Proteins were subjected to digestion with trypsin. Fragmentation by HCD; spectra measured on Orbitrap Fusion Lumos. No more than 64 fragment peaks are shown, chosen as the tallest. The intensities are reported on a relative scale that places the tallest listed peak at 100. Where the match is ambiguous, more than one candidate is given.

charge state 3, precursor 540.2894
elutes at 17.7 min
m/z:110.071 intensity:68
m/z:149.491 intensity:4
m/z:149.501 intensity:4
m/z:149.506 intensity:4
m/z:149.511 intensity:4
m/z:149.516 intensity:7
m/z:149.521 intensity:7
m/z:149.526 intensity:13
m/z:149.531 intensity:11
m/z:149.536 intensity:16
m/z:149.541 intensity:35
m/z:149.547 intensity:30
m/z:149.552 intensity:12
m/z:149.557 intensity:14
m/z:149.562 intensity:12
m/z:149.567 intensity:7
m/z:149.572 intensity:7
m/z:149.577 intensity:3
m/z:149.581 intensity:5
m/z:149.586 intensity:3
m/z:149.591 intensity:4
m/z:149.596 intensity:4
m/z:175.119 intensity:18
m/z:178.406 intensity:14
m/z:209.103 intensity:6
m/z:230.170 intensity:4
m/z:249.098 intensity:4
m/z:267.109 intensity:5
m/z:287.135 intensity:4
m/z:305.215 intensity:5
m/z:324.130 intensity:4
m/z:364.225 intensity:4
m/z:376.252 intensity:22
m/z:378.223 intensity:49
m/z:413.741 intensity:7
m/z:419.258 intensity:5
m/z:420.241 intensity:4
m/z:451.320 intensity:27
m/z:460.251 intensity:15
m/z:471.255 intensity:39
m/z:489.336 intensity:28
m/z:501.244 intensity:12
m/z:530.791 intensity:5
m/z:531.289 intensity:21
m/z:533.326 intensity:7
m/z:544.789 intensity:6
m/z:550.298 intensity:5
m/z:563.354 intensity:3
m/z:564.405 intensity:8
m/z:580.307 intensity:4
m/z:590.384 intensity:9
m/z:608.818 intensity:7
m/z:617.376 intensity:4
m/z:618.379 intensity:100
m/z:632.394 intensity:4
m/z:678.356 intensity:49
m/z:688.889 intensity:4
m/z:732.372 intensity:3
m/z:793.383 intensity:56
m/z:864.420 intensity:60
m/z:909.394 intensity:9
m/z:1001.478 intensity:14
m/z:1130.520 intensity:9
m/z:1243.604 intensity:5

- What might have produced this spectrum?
  #1 [+304.2071]-AIEHADFAGVER [confident]

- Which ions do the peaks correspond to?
  110.07: Imm-H
175.12: y1
209.10: internal HA
249.10: internal EH-H2O
267.11: internal EH
287.14: y2-NH3
305.22: cleaved tag
324.13: internal HAD
376.25: b1
378.22: b4(2+)
413.74: b5(2+)
460.25: y4
471.26: b6(2+)
489.34: b2
501.24: y9(2+)
531.29: y5
544.79: b7(2+)
580.31: b8(2+)
590.38: a3
608.82: b9(2+)
618.38: b3
678.36: y6
793.38: y7
864.42: y8
1001.48: y9
1130.52: y10
1243.60: y11

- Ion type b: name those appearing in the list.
  b1, b2, b3, b4, b5, b6, b7, b8 and b9.

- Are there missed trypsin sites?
  No site was missed.

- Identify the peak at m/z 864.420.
  The peak at m/z 864.420 is assigned to y8, which represents the last 8 residues (ADFAGVER), charge 1+.

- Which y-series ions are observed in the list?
  y1, y4, y5, y6, y7, y8, y9, y10 and y11.